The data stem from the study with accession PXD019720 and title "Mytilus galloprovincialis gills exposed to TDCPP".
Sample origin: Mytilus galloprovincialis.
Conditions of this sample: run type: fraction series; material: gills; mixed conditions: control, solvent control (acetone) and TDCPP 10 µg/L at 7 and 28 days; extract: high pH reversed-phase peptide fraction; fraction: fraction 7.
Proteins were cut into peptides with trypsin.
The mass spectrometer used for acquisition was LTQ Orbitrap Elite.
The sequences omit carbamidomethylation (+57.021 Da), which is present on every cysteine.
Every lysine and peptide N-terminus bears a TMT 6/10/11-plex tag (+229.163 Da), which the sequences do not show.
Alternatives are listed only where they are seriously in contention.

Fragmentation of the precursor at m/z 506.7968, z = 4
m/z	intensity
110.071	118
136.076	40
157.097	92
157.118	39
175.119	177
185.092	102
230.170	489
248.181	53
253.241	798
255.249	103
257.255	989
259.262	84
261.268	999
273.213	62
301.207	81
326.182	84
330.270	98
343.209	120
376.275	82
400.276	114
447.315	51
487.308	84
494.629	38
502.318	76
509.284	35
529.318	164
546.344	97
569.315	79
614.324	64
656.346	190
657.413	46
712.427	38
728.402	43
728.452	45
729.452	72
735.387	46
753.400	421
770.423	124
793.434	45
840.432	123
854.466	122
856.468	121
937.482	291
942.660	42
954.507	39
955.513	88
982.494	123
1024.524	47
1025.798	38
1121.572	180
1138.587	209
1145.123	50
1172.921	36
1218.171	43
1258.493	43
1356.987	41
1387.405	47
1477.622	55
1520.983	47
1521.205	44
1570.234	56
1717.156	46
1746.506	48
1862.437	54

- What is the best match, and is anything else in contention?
  1) AVEKPSPSPSSRPAR: 0.99

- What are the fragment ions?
    230.170 whole tag
  753.400 y7-NH3
  937.482 y9-NH3
  1138.587 y11
  656.346 y6-NH3
  1121.572 y11-NH3
  175.119 y1
  529.318 b3
  770.423 y7
  840.432 y8-NH3
  343.209 y3
  400.276 b2
  326.182 y3-NH3
  301.207 b1
  569.315 y5-NH3
  273.213 a1
  1024.524 y10-NH3
  954.507 y9

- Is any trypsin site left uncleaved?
  It has none.

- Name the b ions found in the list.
  b1, b2 and b3.

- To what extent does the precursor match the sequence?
  The error is 0.0 ppm, given a calculated m/z of 506.7968.